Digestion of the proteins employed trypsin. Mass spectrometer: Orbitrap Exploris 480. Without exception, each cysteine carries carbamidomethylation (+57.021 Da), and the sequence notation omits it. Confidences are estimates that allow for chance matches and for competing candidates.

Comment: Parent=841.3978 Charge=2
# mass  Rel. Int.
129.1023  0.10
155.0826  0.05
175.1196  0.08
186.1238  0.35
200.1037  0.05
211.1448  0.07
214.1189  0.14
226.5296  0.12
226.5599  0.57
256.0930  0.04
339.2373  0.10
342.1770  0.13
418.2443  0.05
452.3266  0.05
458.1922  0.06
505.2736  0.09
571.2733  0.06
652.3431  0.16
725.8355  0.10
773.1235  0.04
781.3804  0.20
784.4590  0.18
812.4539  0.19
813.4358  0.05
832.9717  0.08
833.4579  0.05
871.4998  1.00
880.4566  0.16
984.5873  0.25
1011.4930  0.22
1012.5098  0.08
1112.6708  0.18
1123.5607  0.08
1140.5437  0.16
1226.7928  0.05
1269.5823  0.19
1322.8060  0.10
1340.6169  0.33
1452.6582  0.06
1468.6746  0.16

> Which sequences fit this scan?
NVQAEEMVEFSSGVR
Confidence: very strong

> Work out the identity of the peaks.
175.1196 (y1), 418.2443 (y4), 505.2736 (y5), 652.3431 (y6), 781.3804 (y7), 880.4566 (y8), 1011.4930 (y9), 1140.5437 (y10), 1269.5823 (y11), 1340.6169 (y12), 1468.6746 (y13), 214.1189 (b2), 342.1770 (b3), 725.8355 (y13-H2O++), 186.1238 (a2), 200.1037 (int(QA)), 458.1922 (int(QAEE))

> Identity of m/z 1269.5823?
Ion y11 is the peak at m/z 1269.5823: the last 11 residues (EEMVEFSSGVR), charge 1+.

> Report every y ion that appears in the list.
y1, y4, y5, y6, y7, y8, y9, y10, y11, y12 and y13.